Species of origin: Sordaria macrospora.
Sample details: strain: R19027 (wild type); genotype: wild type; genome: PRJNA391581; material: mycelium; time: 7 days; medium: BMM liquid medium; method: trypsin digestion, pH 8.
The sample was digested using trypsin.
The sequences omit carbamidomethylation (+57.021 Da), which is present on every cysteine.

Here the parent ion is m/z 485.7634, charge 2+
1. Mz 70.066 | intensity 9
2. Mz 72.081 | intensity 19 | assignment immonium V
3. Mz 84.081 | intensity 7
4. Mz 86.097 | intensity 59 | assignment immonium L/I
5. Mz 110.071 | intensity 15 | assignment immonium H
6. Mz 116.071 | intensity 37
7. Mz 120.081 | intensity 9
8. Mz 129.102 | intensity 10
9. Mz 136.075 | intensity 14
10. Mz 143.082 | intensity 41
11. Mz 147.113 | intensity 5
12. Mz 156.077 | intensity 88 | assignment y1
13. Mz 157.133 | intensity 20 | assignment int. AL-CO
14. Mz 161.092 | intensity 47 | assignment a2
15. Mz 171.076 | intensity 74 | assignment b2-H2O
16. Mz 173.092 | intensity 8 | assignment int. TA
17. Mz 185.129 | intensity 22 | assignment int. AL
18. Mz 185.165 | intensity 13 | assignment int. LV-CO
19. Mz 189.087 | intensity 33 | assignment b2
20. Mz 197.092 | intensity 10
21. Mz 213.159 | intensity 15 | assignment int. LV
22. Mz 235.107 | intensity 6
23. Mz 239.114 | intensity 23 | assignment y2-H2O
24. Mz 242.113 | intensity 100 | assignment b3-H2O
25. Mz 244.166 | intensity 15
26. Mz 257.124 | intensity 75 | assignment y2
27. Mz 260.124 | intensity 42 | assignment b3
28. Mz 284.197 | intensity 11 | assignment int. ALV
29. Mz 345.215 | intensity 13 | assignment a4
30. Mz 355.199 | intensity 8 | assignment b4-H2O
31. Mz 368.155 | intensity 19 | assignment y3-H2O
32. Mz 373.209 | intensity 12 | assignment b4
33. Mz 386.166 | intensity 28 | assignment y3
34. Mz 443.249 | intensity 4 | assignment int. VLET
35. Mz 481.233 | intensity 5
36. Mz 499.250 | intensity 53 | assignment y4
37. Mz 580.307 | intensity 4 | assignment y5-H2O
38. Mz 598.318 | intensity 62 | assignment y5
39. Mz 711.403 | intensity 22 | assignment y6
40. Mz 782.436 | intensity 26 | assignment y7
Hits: {"STALVLETH": 0.99}
Modified residues: none
Formula: C42H71N11O15
Error: -0.9 ppm
Bond coverage: 7 of 8
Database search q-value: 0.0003
Source protein: 5-oxoprolinase (SMACR_03136, A0A8S8ZXX1)
Position in protein: 745-753
Termini: one end was not made by the enzyme
Residues the ladder does not order: S1-T2